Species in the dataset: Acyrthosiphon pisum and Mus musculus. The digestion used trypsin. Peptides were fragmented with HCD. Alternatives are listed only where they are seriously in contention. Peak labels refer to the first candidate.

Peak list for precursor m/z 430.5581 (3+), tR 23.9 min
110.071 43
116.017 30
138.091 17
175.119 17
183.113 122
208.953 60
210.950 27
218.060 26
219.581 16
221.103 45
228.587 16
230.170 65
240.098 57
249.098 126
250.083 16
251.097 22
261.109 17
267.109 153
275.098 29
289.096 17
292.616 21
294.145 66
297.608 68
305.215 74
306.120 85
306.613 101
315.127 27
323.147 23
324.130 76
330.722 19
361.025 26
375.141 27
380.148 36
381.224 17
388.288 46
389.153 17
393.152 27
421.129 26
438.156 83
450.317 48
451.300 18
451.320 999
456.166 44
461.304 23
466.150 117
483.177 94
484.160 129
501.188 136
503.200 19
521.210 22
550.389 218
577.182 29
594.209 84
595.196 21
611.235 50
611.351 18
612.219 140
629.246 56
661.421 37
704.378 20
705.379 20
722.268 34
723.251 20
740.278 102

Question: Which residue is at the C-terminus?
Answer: Residue: lysine (K).

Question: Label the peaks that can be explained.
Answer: imm. H at 110.071, int(GC(cam)) at 218.060, b2-H2O at 249.098, b2 at 267.109, int(C(cam)Q) at 289.096, b5-H2O^2 at 297.608, cleaved tag at 305.215, b3-H2O at 306.120, b5^2 at 306.613, b3 at 324.130, y1 at 451.320, a4 at 456.166, b4-H2O at 466.150, int(HGC(cam)Q) at 483.177, b4 at 484.160, y2 at 550.389, b5-H2O at 594.209, b5-NH3 at 595.196, b5 at 612.219, y3-NH3 at 661.421, b6-H2O at 722.268, b6-NH3 at 723.251, b6 at 740.278

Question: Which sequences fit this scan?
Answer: EHGC(cam)QQVK(tmtpro) (very strong)